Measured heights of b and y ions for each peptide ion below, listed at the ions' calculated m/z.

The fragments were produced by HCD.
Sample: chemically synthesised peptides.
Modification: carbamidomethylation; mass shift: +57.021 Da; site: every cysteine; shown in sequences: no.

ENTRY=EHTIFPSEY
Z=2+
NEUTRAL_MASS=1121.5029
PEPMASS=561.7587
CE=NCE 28
> productMz=182.081 | rel=100 | assignment=y1
> productMz=267.109 | rel=15 | assignment=b2
> productMz=311.124 | rel=8 | assignment=y2
> productMz=314.658 | rel=1 | assignment=b5++
> productMz=363.184 | rel=4 | assignment=b6++
> productMz=368.156 | rel=17 | assignment=b3
> productMz=398.156 | rel=5 | assignment=y3
> productMz=406.701 | rel=2 | assignment=b7++
> productMz=481.241 | rel=32 | assignment=b4
> productMz=495.209 | rel=41 | assignment=y4
> productMz=628.309 | rel=82 | assignment=b5
> productMz=642.277 | rel=7 | assignment=y5
> productMz=725.362 | rel=5 | assignment=b6
> productMz=812.394 | rel=11 | assignment=b7
> productMz=941.436 | rel=27 | assignment=b8

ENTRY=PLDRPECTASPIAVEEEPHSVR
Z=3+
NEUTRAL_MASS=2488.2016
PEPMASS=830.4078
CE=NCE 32
> productMz=175.119 | rel=12 | assignment=y1
> productMz=211.144 | rel=17 | assignment=b2
> productMz=298.169 | rel=37 | assignment=y5++
> productMz=564.261 | rel=41 | assignment=b10++
> productMz=595.331 | rel=94 | assignment=y5
> productMz=612.788 | rel=44 | assignment=b11++
> productMz=704.848 | rel=62 | assignment=b13++
> productMz=724.374 | rel=26 | assignment=y6
> productMz=853.416 | rel=71 | assignment=y7
> productMz=982.459 | rel=100 | assignment=y8
> productMz=1081.527 | rel=88 | assignment=y9
> productMz=1127.515 | rel=88 | assignment=b10
> productMz=1152.564 | rel=84 | assignment=y10
> productMz=1337.652 | rel=35 | assignment=b12
> productMz=1408.689 | rel=54 | assignment=b13

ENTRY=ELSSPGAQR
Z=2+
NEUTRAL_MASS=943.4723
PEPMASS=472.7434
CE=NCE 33
> productMz=175.119 | rel=33 | assignment=y1
> productMz=243.134 | rel=13 | assignment=b2
> productMz=264.648 | rel=46 | assignment=y5++
> productMz=431.236 | rel=27 | assignment=y4
> productMz=528.289 | rel=100 | assignment=y5
> productMz=615.321 | rel=24 | assignment=y6
> productMz=702.353 | rel=83 | assignment=y7

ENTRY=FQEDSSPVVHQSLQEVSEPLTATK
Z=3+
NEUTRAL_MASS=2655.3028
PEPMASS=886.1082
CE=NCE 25
> productMz=147.113 | rel=4 | assignment=y1
> productMz=248.160 | rel=6 | assignment=y2
> productMz=276.134 | rel=100 | assignment=b2
> productMz=319.198 | rel=8 | assignment=y3
> productMz=405.177 | rel=22 | assignment=b3
> productMz=420.245 | rel=7 | assignment=y4
> productMz=520.204 | rel=12 | assignment=b4
> productMz=601.817 | rel=3 | assignment=y11++
> productMz=607.236 | rel=4 | assignment=b5
> productMz=627.791 | rel=3 | assignment=b11++
> productMz=630.382 | rel=34 | assignment=y6
> productMz=658.359 | rel=3 | assignment=y12++
> productMz=671.307 | rel=3 | assignment=b12++
> productMz=694.268 | rel=5 | assignment=b6
> productMz=727.849 | rel=4 | assignment=b13++
> productMz=759.425 | rel=9 | assignment=y7
> productMz=791.878 | rel=6 | assignment=b14++
> productMz=834.434 | rel=21 | assignment=y15++
> productMz=846.457 | rel=40 | assignment=y8
> productMz=856.400 | rel=12 | assignment=b15++
> productMz=883.968 | rel=7 | assignment=y16++
> productMz=905.934 | rel=5 | assignment=b16++
> productMz=933.502 | rel=2 | assignment=y17++
> productMz=945.525 | rel=19 | assignment=y9
> productMz=949.450 | rel=2 | assignment=b17++
> productMz=982.028 | rel=41 | assignment=y18++
> productMz=989.457 | rel=2 | assignment=b9
> productMz=1025.544 | rel=12 | assignment=y19++
> productMz=1069.060 | rel=19 | assignment=y20++
> productMz=1074.568 | rel=16 | assignment=y10
> productMz=1119.040 | rel=2 | assignment=b20++
> productMz=1126.574 | rel=28 | assignment=y21++
> productMz=1169.563 | rel=2 | assignment=b21++
> productMz=1191.095 | rel=87 | assignment=y22++
> productMz=1202.626 | rel=12 | assignment=y11
> productMz=1205.082 | rel=8 | assignment=b22++
> productMz=1255.125 | rel=2 | assignment=y23++
> productMz=1255.606 | rel=2 | assignment=b23++
> productMz=1315.710 | rel=3 | assignment=y12
> productMz=1402.742 | rel=6 | assignment=y13
> productMz=1454.691 | rel=3 | assignment=b13
> productMz=1530.801 | rel=4 | assignment=y14
> productMz=1667.860 | rel=3 | assignment=y15

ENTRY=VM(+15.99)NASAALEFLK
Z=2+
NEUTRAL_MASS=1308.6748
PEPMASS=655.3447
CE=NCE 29
> productMz=147.113 | rel=13 | assignment=y1
> productMz=247.111 | rel=77 | assignment=b2
> productMz=260.197 | rel=12 | assignment=y2
> productMz=361.154 | rel=29 | assignment=b3
> productMz=407.265 | rel=22 | assignment=y3
> productMz=432.191 | rel=23 | assignment=b4
> productMz=519.223 | rel=2 | assignment=b5
> productMz=536.308 | rel=17 | assignment=y4
> productMz=590.260 | rel=1 | assignment=b6
> productMz=605.810 | rel=17 | assignment=y11++
> productMz=649.392 | rel=14 | assignment=y5
> productMz=661.297 | rel=2 | assignment=b7
> productMz=720.429 | rel=23 | assignment=y6
> productMz=774.381 | rel=1 | assignment=b8
> productMz=791.466 | rel=27 | assignment=y7
> productMz=878.498 | rel=79 | assignment=y8
> productMz=903.424 | rel=2 | assignment=b9
> productMz=949.535 | rel=29 | assignment=y9
> productMz=1050.492 | rel=1 | assignment=b10
> productMz=1063.578 | rel=100 | assignment=y10
> productMz=1210.614 | rel=3 | assignment=y11

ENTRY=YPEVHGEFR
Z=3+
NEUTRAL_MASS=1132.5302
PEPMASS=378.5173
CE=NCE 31
> productMz=175.119 | rel=19 | assignment=y1
> productMz=322.187 | rel=55 | assignment=y2
> productMz=323.159 | rel=79 | assignment=y5++
> productMz=372.693 | rel=17 | assignment=y6++
> productMz=390.166 | rel=1 | assignment=b3
> productMz=437.214 | rel=10 | assignment=y7++
> productMz=451.230 | rel=7 | assignment=y3
> productMz=485.741 | rel=25 | assignment=y8++
> productMz=508.251 | rel=100 | assignment=y4
> productMz=645.310 | rel=89 | assignment=y5
> productMz=744.379 | rel=51 | assignment=y6
> productMz=873.421 | rel=29 | assignment=y7

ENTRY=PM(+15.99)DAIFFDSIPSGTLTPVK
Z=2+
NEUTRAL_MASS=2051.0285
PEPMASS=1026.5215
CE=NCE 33
> productMz=147.113 | rel=9 | assignment=y1
> productMz=245.095 | rel=32 | assignment=b2
> productMz=246.181 | rel=3 | assignment=y2
> productMz=343.234 | rel=46 | assignment=y3
> productMz=360.122 | rel=56 | assignment=b3
> productMz=431.159 | rel=100 | assignment=b4
> productMz=444.282 | rel=20 | assignment=y4
> productMz=544.244 | rel=37 | assignment=b5
> productMz=658.413 | rel=4 | assignment=y6
> productMz=691.312 | rel=11 | assignment=b6
> productMz=715.435 | rel=5 | assignment=y7
> productMz=802.467 | rel=3 | assignment=y8
> productMz=838.380 | rel=3 | assignment=b7
> productMz=899.520 | rel=75 | assignment=y9
> productMz=953.407 | rel=6 | assignment=b8
> productMz=1012.604 | rel=5 | assignment=y10
> productMz=1040.439 | rel=2 | assignment=b9
> productMz=1099.636 | rel=13 | assignment=y11
> productMz=1153.523 | rel=3 | assignment=b10
> productMz=1214.663 | rel=15 | assignment=y12
> productMz=1361.731 | rel=16 | assignment=y13
> productMz=1508.800 | rel=27 | assignment=y14
> productMz=1621.884 | rel=4 | assignment=y15
> productMz=1692.921 | rel=1 | assignment=y16
> productMz=1807.948 | rel=1 | assignment=y17

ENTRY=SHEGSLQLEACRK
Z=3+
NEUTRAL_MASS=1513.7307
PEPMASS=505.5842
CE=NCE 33
> productMz=147.113 | rel=58 | assignment=y1
> productMz=225.098 | rel=71 | assignment=b2
> productMz=267.644 | rel=9 | assignment=y4++
> productMz=306.143 | rel=8 | assignment=b6++
> productMz=332.166 | rel=7 | assignment=y5++
> productMz=354.141 | rel=19 | assignment=b3
> productMz=388.708 | rel=12 | assignment=y6++
> productMz=463.245 | rel=19 | assignment=y3
> productMz=498.194 | rel=27 | assignment=b5
> productMz=534.282 | rel=67 | assignment=y4
> productMz=581.306 | rel=15 | assignment=y10++
> productMz=611.278 | rel=38 | assignment=b6
> productMz=645.827 | rel=34 | assignment=y11++
> productMz=663.324 | rel=100 | assignment=y5
> productMz=739.337 | rel=43 | assignment=b7
> productMz=776.408 | rel=68 | assignment=y6
> productMz=852.421 | rel=10 | assignment=b8

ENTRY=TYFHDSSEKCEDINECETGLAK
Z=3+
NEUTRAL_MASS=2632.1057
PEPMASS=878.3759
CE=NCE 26
> productMz=218.150 | rel=29 | assignment=y2
> productMz=265.118 | rel=25 | assignment=b2
> productMz=388.255 | rel=16 | assignment=y4
> productMz=549.246 | rel=29 | assignment=b4
> productMz=664.273 | rel=21 | assignment=b5
> productMz=692.777 | rel=26 | assignment=b11++
> productMz=750.291 | rel=100 | assignment=b12++
> productMz=778.376 | rel=51 | assignment=y7
> productMz=806.833 | rel=53 | assignment=b13++
> productMz=863.854 | rel=18 | assignment=b14++
> productMz=907.419 | rel=45 | assignment=y8
> productMz=928.376 | rel=25 | assignment=b15++
> productMz=985.427 | rel=31 | assignment=y17++
> productMz=1021.462 | rel=100 | assignment=y9
> productMz=1042.941 | rel=95 | assignment=y18++
> productMz=1111.470 | rel=56 | assignment=y19++
> productMz=1134.546 | rel=35 | assignment=y10
> productMz=1185.005 | rel=47 | assignment=y20++
> productMz=1249.573 | rel=32 | assignment=y11

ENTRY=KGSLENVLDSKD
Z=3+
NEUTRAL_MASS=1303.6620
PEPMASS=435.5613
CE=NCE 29
> productMz=134.045 | rel=39 | assignment=y1
> productMz=186.124 | rel=8 | assignment=b2
> productMz=258.145 | rel=9 | assignment=b5++
> productMz=262.140 | rel=25 | assignment=y2
> productMz=289.145 | rel=12 | assignment=y5++
> productMz=315.166 | rel=5 | assignment=b6++
> productMz=349.172 | rel=59 | assignment=y3
> productMz=386.240 | rel=25 | assignment=b4
> productMz=464.199 | rel=100 | assignment=y4
> productMz=515.282 | rel=37 | assignment=b5
> productMz=577.283 | rel=93 | assignment=y5
> productMz=629.325 | rel=92 | assignment=b6
> productMz=676.351 | rel=8 | assignment=y6
> productMz=728.394 | rel=50 | assignment=b7

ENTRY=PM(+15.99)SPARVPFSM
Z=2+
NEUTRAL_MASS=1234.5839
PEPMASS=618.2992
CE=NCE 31
> productMz=150.058 | rel=19 | assignment=y1
> productMz=237.090 | rel=38 | assignment=y2
> productMz=245.095 | rel=82 | assignment=b2
> productMz=328.663 | rel=3 | assignment=b6++
> productMz=332.127 | rel=33 | assignment=b3
> productMz=378.197 | rel=11 | assignment=b7++
> productMz=384.159 | rel=3 | assignment=y3
> productMz=426.723 | rel=15 | assignment=b8++
> productMz=452.739 | rel=6 | assignment=y8++
> productMz=481.212 | rel=26 | assignment=y4
> productMz=500.258 | rel=28 | assignment=b9++
> productMz=543.774 | rel=30 | assignment=b10++
> productMz=569.773 | rel=3 | assignment=y10++
> productMz=580.280 | rel=6 | assignment=y5
> productMz=656.318 | rel=9 | assignment=b6
> productMz=736.381 | rel=4 | assignment=y6
> productMz=755.387 | rel=30 | assignment=b7
> productMz=807.418 | rel=6 | assignment=y7
> productMz=904.471 | rel=65 | assignment=y8
> productMz=991.503 | rel=100 | assignment=y9
> productMz=999.508 | rel=18 | assignment=b9
> productMz=1086.540 | rel=5 | assignment=b10
> productMz=1138.538 | rel=20 | assignment=y10

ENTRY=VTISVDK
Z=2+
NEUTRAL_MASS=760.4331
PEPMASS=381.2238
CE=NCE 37
> productMz=147.113 | rel=39 | assignment=y1
> productMz=201.123 | rel=25 | assignment=b2
> productMz=262.140 | rel=100 | assignment=y2
> productMz=361.208 | rel=23 | assignment=y3
> productMz=448.240 | rel=56 | assignment=y4
> productMz=561.324 | rel=13 | assignment=y5
> productMz=662.372 | rel=9 | assignment=y6

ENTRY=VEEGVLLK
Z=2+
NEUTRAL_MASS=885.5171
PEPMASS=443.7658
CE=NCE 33
> productMz=147.113 | rel=40 | assignment=y1
> productMz=229.118 | rel=62 | assignment=b2
> productMz=260.197 | rel=45 | assignment=y2
> productMz=358.161 | rel=3 | assignment=b3
> productMz=373.281 | rel=44 | assignment=y3
> productMz=415.182 | rel=14 | assignment=b4
> productMz=472.349 | rel=7 | assignment=y4
> productMz=529.371 | rel=37 | assignment=y5
> productMz=658.413 | rel=100 | assignment=y6
> productMz=787.456 | rel=84 | assignment=y7

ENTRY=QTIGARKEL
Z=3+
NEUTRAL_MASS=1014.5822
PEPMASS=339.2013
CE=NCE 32
> productMz=132.102 | rel=17 | assignment=y1
> productMz=308.692 | rel=2 | assignment=y5++
> productMz=337.203 | rel=53 | assignment=y6++
> productMz=378.230 | rel=3 | assignment=b7++
> productMz=389.239 | rel=3 | assignment=y3
> productMz=393.745 | rel=14 | assignment=y7++
> productMz=442.751 | rel=15 | assignment=b8++
> productMz=545.341 | rel=5 | assignment=y4
> productMz=616.378 | rel=7 | assignment=y5
> productMz=673.399 | rel=100 | assignment=y6
> productMz=786.483 | rel=3 | assignment=y7